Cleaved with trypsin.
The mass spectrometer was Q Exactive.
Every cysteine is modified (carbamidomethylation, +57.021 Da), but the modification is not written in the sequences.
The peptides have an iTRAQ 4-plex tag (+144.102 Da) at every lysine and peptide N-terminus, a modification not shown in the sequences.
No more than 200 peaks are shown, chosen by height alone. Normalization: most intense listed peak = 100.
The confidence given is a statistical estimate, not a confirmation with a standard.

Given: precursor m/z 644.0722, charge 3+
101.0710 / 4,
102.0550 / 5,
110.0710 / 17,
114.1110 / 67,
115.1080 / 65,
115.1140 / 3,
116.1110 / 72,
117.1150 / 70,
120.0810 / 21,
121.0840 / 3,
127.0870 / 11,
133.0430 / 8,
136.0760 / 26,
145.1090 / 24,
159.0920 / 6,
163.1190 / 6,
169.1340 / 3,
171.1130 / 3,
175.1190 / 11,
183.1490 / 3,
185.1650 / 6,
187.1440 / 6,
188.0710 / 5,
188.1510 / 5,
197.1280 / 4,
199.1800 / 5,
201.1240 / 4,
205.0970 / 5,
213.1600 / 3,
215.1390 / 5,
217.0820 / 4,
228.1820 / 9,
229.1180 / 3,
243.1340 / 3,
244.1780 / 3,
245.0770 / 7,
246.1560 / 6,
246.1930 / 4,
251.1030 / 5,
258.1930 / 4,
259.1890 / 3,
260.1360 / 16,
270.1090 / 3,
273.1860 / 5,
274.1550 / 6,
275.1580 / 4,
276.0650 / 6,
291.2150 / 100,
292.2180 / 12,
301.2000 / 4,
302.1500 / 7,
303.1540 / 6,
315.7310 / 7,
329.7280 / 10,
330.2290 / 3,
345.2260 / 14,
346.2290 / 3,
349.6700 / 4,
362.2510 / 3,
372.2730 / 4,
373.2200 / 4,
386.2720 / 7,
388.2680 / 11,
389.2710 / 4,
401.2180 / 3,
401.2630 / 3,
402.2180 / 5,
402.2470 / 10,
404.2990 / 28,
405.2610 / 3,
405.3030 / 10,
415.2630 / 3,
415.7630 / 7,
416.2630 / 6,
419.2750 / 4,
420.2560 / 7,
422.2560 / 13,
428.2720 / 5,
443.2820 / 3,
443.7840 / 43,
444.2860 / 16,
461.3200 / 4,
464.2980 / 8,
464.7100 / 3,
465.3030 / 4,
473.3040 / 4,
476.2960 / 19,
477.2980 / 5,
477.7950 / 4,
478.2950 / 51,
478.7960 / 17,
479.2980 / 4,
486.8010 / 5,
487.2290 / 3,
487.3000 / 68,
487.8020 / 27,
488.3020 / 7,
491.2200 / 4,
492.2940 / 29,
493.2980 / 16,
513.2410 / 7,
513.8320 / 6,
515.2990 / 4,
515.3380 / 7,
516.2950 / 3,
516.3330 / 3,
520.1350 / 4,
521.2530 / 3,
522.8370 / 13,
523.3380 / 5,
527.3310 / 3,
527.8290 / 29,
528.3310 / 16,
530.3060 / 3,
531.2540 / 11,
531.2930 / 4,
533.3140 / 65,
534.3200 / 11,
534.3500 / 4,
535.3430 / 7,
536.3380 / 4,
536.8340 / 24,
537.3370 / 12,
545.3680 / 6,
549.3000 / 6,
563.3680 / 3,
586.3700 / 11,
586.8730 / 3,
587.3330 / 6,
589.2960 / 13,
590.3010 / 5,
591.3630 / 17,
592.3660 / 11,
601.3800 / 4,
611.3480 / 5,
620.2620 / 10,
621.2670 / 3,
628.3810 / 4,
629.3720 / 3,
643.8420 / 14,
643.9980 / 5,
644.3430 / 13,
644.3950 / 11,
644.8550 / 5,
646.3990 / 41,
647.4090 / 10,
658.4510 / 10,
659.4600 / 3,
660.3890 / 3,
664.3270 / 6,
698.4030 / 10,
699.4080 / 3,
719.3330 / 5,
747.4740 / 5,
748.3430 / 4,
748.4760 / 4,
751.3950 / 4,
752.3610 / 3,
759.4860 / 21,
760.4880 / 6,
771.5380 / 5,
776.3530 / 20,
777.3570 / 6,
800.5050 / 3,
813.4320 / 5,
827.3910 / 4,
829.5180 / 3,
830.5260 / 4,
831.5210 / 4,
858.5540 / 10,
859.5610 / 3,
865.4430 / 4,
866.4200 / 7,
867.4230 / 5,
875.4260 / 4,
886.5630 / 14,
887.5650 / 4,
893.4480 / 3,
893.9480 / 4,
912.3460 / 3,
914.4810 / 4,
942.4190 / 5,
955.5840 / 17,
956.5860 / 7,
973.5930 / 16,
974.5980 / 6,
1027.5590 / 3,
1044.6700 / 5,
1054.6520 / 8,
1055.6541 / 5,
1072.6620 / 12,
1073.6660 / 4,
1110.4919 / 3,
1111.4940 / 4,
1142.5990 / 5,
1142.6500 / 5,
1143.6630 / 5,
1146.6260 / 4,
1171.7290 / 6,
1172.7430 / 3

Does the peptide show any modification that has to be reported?
Nope.

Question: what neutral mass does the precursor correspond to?
1929.195 Da, the result of (m/z minus 1.00728) times 3.

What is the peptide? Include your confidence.
KGALLDSVVILGGQK (very high)

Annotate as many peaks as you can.
101.07,immonium Q
114.11,reporter ion
115.11,reporter ion
115.11,reporter ion
116.11,reporter ion
117.12,reporter ion
145.11,intact tag
171.11,int. LG
185.17,int. VI-CO
201.12,int. LD-CO
213.16,int. VI
229.12,int. LD
273.19,b3++
291.22,y1
292.22,y1 13C
329.73,b4++
330.23,b4++ 13C
386.27,b5++
401.26,y2-H2O
402.25,y2-NH3
419.28,y2
443.78,b6++
444.29,b6++ 13C
476.30,y3
477.30,y3 13C
478.30,b7-H2O++
478.80,b7-H2O++ 13C
479.30,b7-H2O++ 13C2
487.30,b7++
487.80,b7++ 13C
488.30,b7++ 13C2
513.83,y9-H2O++
516.30,y4-NH3
522.84,y9++
523.34,y9++ 13C
527.83,b8-H2O++
528.33,b8-H2O++ 13C
533.31,y4
534.32,y4 13C
536.83,b8++
537.34,b8++ 13C
545.37,b3
586.37,b9++
586.87,b9++ 13C
628.38,y11-NH3++
629.37,y5-NH3
646.40,y5
658.45,b4
659.46,b4 13C
747.47,b13-H2O++
759.49,y6
760.49,y6 13C
771.54,b5
858.55,y7
859.56,y7 13C
886.56,b6
887.57,b6 13C
955.58,b7-H2O
956.59,b7-H2O 13C
973.59,b7
974.60,b7 13C
1044.67,a8
1054.65,b8-H2O
1055.65,b8-H2O 13C
1072.66,b8
1073.67,b8 13C
1142.65,y10-NH3
1143.66,y10-NH3 13C
1171.73,b9

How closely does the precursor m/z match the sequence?
-2.1 ppm, based on a calculated m/z of 644.0735.